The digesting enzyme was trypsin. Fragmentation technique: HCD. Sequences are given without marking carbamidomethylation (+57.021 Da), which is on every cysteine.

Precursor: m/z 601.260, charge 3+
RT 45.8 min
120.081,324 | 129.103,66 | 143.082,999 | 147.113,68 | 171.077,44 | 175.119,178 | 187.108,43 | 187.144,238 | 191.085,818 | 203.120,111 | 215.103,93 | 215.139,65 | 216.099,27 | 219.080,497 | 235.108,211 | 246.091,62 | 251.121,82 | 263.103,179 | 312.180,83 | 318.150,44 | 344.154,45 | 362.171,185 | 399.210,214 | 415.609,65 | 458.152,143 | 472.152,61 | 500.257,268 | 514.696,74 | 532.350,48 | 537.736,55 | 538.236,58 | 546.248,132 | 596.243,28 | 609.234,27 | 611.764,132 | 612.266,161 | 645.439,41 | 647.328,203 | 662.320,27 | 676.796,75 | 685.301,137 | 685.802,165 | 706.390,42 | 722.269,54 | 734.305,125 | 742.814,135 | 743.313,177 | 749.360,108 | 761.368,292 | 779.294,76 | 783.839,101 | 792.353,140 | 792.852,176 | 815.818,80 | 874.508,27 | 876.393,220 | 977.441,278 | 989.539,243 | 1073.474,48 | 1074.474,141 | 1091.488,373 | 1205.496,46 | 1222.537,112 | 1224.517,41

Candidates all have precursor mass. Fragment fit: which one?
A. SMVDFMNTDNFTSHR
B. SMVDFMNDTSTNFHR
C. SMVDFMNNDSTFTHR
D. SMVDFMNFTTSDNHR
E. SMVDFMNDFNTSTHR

Candidate A. b and y ions with a match: 17 for A, 13 for B, 12 for C, 12 for D and 13 for E.

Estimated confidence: 99%
Assigned peaks: a2+ at 191.09, b2+ at 219.08, y9+ at 1091.49, F immonium at 120.08, y6+ at 761.37, y8+ at 977.44, y4+ at 500.26, y7+ at 876.39, y3+ at 399.21, int(DF-CO) at 235.11, y5+ at 647.33, int(VDF) at 362.17, int(DF) at 263.10, y1+ at 175.12, y12++ isotope at 743.31, y13++ isotope at 792.85, y11++ isotope at 685.80, y10++ isotope at 612.27, y9-NH3+ at 1074.47, y13++ at 792.35, y11++ at 685.30, y12++ at 742.81, y10++ at 611.76, y9++ at 546.25, y12-NH3++ at 734.31, y10+ at 1222.54, y13-NH3++ at 783.84, int(VD) at 215.10, y2+ at 312.18, y11-NH3++ at 676.80, int(MN) at 246.09, y9-NH3++ isotope at 538.24, y9-NH3++ at 537.74, y9-H2O+ at 1073.47, y10-NH3+ at 1205.50, b3+ at 318.15, int(VD-CO) at 187.11, int(NT) at 216.10